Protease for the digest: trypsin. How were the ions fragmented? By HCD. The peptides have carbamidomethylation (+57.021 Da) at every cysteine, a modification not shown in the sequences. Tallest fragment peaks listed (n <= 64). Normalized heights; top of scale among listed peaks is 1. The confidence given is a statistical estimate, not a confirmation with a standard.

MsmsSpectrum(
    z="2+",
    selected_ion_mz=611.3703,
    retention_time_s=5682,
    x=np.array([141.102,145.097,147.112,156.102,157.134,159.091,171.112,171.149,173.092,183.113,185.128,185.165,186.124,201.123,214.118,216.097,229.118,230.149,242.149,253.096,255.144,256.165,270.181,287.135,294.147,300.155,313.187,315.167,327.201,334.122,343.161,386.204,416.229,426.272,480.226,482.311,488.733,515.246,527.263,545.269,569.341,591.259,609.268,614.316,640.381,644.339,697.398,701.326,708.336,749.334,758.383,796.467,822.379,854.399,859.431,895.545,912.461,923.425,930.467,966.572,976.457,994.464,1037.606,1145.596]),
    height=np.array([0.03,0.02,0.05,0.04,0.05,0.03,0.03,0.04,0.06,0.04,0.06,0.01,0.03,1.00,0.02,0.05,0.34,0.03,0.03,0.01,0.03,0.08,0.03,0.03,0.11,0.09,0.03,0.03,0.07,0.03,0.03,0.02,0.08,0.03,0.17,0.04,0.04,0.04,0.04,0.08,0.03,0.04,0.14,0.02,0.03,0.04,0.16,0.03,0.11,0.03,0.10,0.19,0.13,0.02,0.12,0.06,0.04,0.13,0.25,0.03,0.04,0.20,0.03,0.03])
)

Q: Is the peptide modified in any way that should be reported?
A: No, there is none to report.

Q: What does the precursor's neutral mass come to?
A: 1220.726 Da, calculated as (m/z − 1.00728) × 2.

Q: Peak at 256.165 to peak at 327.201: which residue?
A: Measured gap 71.036 versus residue mass 71.037: a match to alanine (A).

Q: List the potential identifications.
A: ALAAVVGASPLPR
How sure: 99%
Competing matches: none found

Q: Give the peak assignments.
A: 482.31 y4 | 569.34 y5 | 640.38 y6 | 697.40 y7 | 796.47 y8 | 895.55 y9 | 966.57 y10 | 1037.61 y11 | 185.13 b2 | 256.17 b3 | 327.20 b4 | 426.27 b5 | 255.14 y2-NH3 | 157.13 a2

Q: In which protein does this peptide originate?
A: DM2 domain-containing protein (B9G79_12140, A0A1Z3N9W9, Bdellovibrio bacteriovorus), residues 72 to 84 (other genes whose proteins hold it: 1).